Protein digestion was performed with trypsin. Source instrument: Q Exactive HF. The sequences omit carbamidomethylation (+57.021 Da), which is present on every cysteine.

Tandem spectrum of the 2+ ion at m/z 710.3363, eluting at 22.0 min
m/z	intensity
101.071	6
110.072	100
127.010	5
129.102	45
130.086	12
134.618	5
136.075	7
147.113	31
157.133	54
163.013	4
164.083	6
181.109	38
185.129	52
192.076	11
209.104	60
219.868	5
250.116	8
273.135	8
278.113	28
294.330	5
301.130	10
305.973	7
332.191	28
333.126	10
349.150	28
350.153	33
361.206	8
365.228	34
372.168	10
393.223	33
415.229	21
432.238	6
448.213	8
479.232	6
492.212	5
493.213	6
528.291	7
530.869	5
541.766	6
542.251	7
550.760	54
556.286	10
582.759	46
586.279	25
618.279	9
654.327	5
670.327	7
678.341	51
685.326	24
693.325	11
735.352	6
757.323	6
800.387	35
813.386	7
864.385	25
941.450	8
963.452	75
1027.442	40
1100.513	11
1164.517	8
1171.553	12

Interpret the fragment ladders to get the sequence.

The 2+ precursor ion, m/z 710.3363, has neutral mass 1418.658 Da.

The y ions, taken from the C-terminus, build up from water plus a proton (19.018):
y1 147.113: +128.095 = K
y3 332.191: +185.078 = a gap (could be A + N, or G + Q, in either order)
y4 479.232: +147.041 = M(+15.99)
y6 735.352: +256.120 = a mass that would fit Q + Q
y7 864.385: +129.033 = E
y8 1027.442: +163.057 = Y
y9 1164.517: +137.075 = H
What remains between the final y ion and the whole peptide (MH+)? 255.15 = unidentified residues

With a proton (1.007) as the starting point, the b ladder from the N-terminus reads:
b2 185.129: +184.122 = a gap (could be A + L/I, in either order)
b4 393.223: +208.094 = a gap (could be A + H, in either order)
b5 556.286: +163.063 = Y
b6 685.326: +129.040 = E
b7 813.386: +128.060 = Q
b8 941.450: +128.064 = Q

The complement of y 1164.517 lies 71.03 from b 185.129: A

From these steps alone: [184.122 Da]AHYEQQM[+15.9949][185.078 Da]K.

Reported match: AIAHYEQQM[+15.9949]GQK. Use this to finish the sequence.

184.122 = AI (calculated 184.121)
185.078 = GQ (calculated 185.080)
Its calculated mass is 1418.661 Da, and the precursor gives 1418.658.

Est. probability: 99%
Marked peaks: [(101.071, "imm Q"), (110.072, "imm H"), (129.102, "y1-H2O"), (130.086, "y1-NH3"), (136.075, "imm Y"), (147.113, "y1"), (157.133, "a2"), (181.109, "internal AH-CO"), (185.129, "b2"), (209.104, "internal AH"), (273.135, "internal HY-CO"), (301.130, "internal HY"), (332.191, "y3"), (365.228, "a4"), (372.168, "internal AHY"), (393.223, "b4"), (415.229, "y4-CH4SO"), (479.232, "y4"), (528.291, "a5"), (550.760, "y9-CH4SO²⁺"), (556.286, "b5"), (582.759, "y9²⁺"), (586.279, "y10-CH4SO²⁺"), (618.279, "y10²⁺"), (678.341, "precursor-CH4SO²⁺"), (685.326, "b6"), (735.352, "y6"), (800.387, "y7-CH4SO"), (813.386, "b7"), (864.385, "y7"), (941.450, "b8"), (963.452, "y8-CH4SO"), (1027.442, "y8"), (1100.513, "y9-CH4SO"), (1164.517, "y9"), (1171.553, "y10-CH4SO")]